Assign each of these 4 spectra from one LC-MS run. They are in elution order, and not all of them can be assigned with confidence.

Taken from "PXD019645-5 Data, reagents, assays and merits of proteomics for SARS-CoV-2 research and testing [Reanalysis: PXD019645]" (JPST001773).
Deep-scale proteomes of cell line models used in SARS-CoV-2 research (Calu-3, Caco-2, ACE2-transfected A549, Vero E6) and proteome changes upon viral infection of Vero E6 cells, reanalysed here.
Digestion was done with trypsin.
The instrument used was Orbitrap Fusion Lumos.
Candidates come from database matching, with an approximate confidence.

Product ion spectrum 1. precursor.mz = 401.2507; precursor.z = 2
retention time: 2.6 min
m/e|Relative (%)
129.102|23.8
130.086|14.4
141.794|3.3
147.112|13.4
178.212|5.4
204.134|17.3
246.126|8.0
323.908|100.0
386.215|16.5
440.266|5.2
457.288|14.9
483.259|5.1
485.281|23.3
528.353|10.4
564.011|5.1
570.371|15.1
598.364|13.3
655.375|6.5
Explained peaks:
y1-H2O 129.102
y1-NH3 130.086
y1 147.112
y2 204.134
b3 386.215
a4 457.288
b4 485.281
a5 570.371
b5 598.364
b6 655.375
Possible sequences: {"RTQVLGK": 0.70}
Precursor neutral mass: 800.487 Da

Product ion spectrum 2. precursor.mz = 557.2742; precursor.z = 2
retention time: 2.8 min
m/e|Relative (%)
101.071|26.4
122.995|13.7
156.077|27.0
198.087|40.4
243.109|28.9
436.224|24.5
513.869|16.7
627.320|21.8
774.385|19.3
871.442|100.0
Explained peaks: -
Possible sequences: no peptide assigned
Precursor neutral mass: 1112.534 Da

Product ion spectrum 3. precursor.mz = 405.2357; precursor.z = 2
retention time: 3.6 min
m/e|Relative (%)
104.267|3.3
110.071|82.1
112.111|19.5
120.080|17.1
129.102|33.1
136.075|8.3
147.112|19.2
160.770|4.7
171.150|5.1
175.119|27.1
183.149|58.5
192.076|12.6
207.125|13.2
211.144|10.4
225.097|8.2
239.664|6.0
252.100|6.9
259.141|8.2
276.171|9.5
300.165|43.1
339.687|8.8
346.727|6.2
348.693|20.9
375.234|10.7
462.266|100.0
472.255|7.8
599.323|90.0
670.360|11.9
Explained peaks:
immonium H 110.071
y1 175.119
a2 183.149
b2 211.144
int(HS) 225.097
y5++ 300.165
y6-H2O++ 339.687
y6++ 348.693
y3 375.234
y4 462.266
y5 599.323
Possible sequences: {"IPHSISR": 0.85}
Mods: none
Monoisotopic mass: 808.4555 Da
Precursor neutral mass: 808.457 Da
Stretches of unproven order: I5-S6

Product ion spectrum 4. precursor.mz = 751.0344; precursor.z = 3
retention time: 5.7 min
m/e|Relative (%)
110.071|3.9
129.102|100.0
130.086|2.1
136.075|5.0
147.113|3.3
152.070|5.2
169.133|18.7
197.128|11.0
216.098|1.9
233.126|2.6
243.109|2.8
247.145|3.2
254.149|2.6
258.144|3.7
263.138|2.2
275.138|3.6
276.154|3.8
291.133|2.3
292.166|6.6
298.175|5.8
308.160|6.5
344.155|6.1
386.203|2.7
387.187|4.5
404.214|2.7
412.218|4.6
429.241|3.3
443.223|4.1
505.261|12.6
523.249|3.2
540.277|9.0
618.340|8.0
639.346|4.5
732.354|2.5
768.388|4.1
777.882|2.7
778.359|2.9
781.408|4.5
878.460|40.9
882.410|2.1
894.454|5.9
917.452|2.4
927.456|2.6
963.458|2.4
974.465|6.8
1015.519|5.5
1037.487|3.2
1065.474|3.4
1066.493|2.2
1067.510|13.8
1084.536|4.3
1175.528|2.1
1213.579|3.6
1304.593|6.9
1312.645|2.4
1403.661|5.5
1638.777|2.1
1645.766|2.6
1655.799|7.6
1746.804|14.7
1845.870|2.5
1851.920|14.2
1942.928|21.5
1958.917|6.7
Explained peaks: -
Possible sequences: no confident match
Precursor neutral mass: 2250.081 Da